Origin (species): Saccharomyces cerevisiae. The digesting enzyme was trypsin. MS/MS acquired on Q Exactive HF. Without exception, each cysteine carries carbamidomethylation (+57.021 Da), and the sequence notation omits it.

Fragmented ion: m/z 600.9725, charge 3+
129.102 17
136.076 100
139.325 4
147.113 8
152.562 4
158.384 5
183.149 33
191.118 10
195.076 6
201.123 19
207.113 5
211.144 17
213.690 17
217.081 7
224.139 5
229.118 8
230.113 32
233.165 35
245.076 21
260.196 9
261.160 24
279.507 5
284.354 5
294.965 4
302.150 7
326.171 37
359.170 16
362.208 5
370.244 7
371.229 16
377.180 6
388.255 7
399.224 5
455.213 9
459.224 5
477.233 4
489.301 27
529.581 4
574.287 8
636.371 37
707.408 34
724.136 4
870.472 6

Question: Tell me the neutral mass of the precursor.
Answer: That works out to 1799.896 Da: (m/z − 1.00728) × 3.

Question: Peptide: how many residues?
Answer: Length: 15 residues.

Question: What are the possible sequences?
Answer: FLTDPIDEYAFTQLK (99%)

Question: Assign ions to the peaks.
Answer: y_1-H2O (129.102), Y immonium (136.076), y_1 (147.113), internal PI-CO (183.149), internal ID-CO (201.123), internal PI (211.144), internal TD (217.081), internal ID (229.118), internal TQ (230.113), a_2 (233.165), internal DE (245.076), y_2 (260.196), b_2 (261.160), internal DPI (326.171), internal FTQ-H2O (359.170), b_3 (362.208), y_3-H2O (370.244), y_3-NH3 (371.229), internal FTQ (377.180), y_3 (388.255), internal PIDE (455.213), b_4-H2O (459.224), b_4 (477.233), y_4 (489.301), b_5 (574.287), y_5 (636.371), y_6 (707.408), y_7 (870.472)

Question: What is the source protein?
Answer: ATP-dependent molecular chaperone HSC82 (HSC82, P15108), residues 496 to 510; number of other genes with the same peptide: 1.

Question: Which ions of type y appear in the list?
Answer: y1, y2, y3, y4, y5, y6 and y7.